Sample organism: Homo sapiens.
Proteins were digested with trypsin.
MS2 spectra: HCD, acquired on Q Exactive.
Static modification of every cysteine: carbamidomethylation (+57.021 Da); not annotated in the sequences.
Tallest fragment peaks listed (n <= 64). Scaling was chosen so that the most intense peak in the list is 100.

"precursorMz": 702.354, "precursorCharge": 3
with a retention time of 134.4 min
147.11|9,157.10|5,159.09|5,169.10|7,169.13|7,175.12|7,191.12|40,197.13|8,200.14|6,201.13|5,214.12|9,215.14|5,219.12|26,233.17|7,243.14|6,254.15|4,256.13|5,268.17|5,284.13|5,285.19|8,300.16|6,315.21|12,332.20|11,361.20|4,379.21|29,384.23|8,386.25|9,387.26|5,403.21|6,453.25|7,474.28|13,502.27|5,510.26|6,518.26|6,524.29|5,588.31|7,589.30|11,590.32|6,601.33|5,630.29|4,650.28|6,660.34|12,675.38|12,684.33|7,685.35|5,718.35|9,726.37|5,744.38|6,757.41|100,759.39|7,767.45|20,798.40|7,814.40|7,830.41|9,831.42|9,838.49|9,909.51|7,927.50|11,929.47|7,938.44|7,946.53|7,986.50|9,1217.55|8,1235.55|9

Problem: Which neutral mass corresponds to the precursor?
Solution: Computed: 2104.040 Da. Method: (m/z − 1.00728) × 3.

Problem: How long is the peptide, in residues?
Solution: 20 residues in total.

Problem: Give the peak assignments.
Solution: 175.12 is y1 +R; 361.20 is y2 +W; 474.28 is y3 +I; 589.30 is y4 +D; 660.34 is y5 +A; 757.41 is y6 +P; 379.21 is y6++; 927.50 is y8 +GI; 157.10 is b2 +GV; 214.12 is b3 +G; 1235.55 is b13; 909.51 is y8-H2O

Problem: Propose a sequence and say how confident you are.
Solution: {"GVGVFGDMAQDTGIPADIWR": "99%"}

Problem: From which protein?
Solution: Methionine--tRNA ligase, cytoplasmic (MARS1, P56192), residues 599 to 618.